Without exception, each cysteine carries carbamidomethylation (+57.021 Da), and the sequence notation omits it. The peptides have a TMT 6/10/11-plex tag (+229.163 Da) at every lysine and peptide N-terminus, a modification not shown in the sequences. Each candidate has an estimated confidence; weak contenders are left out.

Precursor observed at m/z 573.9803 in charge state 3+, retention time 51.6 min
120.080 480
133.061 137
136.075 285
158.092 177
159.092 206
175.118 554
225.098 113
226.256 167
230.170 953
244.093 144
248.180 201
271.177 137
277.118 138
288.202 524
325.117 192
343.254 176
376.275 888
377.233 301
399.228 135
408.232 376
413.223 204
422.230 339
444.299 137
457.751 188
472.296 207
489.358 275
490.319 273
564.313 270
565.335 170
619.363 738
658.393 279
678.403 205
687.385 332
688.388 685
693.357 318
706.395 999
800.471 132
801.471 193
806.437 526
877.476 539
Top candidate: FIESHALEFELR, 0.99
Modified residues: only the fixed ones | Chemical formula: C77[13C]4H123N18[15N]O22 | Calculated monoisotopic mass: 1718.9195 Da | Matched intensity: 65% | Bonds covered: 10 of 11 | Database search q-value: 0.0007 | Protein: Transcriptional adapter 2-alpha (TADA2A, O75478) | Residues whose order the peaks leave open: F9-E10
Peak identities: 175.118 is y1 +R | 288.202 is y2 +L | 564.313 is y4 +FE | 693.357 is y5 +E | 806.437 is y6 +L | 877.476 is y7 +A | 377.233 is b1 +F | 490.319 is b2 +I | 619.363 is b3 +E | 706.395 is b4 +S | 422.230 is b5^2 +H | 457.751 is b6^2 +A | 158.092 is y1-NH3 | 271.177 is y2-NH3 | 688.388 is b4-H2O | 413.223 is b5-H2O^2 | 678.403 is a4 | 225.098 is int(SH) | 277.118 is int(EF) | 120.080 is imm. F | 230.170 is intact tag

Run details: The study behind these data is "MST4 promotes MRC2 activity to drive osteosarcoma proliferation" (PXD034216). The sample under study is from Homo sapiens. Sample conditions: strain: SaOS-2; material: osteosarcoma cells; tmt mix: MST4 overexpression and empty vector control, three replicates each. The sample was digested using trypsin. Fragmentation was carried out by HCD, with Orbitrap Fusion as the instrument.